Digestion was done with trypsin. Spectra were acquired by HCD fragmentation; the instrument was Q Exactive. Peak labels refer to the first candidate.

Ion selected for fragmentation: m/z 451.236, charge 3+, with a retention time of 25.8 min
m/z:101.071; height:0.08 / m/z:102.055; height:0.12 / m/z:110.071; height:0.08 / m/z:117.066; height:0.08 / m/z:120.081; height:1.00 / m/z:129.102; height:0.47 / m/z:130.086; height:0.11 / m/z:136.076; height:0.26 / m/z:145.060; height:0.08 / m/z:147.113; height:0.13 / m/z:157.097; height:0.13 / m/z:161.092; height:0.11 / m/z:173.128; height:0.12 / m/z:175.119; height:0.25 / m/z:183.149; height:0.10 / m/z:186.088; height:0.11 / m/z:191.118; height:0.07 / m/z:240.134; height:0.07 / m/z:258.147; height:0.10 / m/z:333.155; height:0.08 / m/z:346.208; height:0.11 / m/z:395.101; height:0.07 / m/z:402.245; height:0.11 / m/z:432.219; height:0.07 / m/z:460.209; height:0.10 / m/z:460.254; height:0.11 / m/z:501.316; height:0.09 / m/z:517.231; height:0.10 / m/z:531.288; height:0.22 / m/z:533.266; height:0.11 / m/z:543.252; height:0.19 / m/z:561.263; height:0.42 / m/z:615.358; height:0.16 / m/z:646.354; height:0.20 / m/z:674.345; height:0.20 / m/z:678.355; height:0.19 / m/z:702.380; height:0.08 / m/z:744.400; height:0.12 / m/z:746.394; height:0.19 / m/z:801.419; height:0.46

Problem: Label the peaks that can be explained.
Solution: Imm-Q (101.071), Imm-E (102.055), Imm-F (120.081), y1-H2O (129.102), y1-NH3 (130.086), y1 (147.113), internal AN (186.088), y2-NH3 (258.147), internal FAN (333.155), y3 (346.208), y4 (460.254), y5 (531.288), a5 (533.266), b5-H2O (543.252), b5 (561.263), a6 (646.354), b6 (674.345), y6 (678.355)

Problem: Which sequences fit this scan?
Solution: SRSETLFANAQK
Match confidence: near certain, 99%
Alternative assignments: nothing close

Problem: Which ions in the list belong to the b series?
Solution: b5 and b6.

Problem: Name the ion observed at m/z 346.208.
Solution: The ion observed at m/z 346.208 is y3. It represents the last 3 residues (AQK), charge 1+.

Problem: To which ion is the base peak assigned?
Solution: m/z 120.081 is labelled Imm-F, which refers to the immonium ion of phenylalanine.

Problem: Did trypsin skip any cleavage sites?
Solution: Cleavage was missed after R2, for a total of 1.